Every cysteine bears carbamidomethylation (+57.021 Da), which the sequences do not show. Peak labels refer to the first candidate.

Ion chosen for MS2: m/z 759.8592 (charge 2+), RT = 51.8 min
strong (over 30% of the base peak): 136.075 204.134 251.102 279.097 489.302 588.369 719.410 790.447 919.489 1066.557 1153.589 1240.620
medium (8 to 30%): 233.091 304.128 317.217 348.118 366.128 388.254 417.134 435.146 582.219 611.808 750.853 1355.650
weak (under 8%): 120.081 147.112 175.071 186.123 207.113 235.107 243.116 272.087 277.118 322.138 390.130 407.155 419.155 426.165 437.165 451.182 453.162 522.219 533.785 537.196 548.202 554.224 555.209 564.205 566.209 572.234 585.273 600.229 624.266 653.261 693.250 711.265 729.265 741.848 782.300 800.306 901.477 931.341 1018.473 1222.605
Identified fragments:
y1: 147.112
y2: 204.134
y3: 317.217
y4: 388.254
y5: 489.302
y6: 588.369
y7: 719.410
y8: 790.447
y9: 919.489
y10: 1066.557
y10++: 533.785
y11: 1153.589
y12: 1240.620
y13: 1355.650
b2: 279.097
b3: 366.128
b4: 453.162
b5: 600.229
b6: 729.265
b7: 800.306
b8: 931.341
y2-H2O: 186.123
y9-H2O: 901.477
y12-H2O: 1222.605
y12-H2O++: 611.808
b3-H2O: 348.118
b4-H2O: 435.146
b5-H2O: 582.219
b6-H2O: 711.265
b7-H2O: 782.300
a2: 251.102
a5: 572.234
precursor-H2O++: 750.853
internal-SS: 175.071
internal-SF-CO: 207.113
internal-SF: 235.107
internal-FE: 277.118
internal-SSF-H2O: 304.128
internal-SSF: 322.138
internal-DSSF: 437.165
internal-SSFE: 451.182
Imm-F: 120.081
Imm-Y: 136.075
Candidate: YDSSFEAMVTALGK
Match confidence: very strong, 99%
Modifications: none; Precursor error: -2.2 ppm; Matched intensity: 89%; Measured neutral mass: 1517.704 Da

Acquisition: Sample details: run type: standard. Ions fragmented via HCD. Source: synthetic peptides.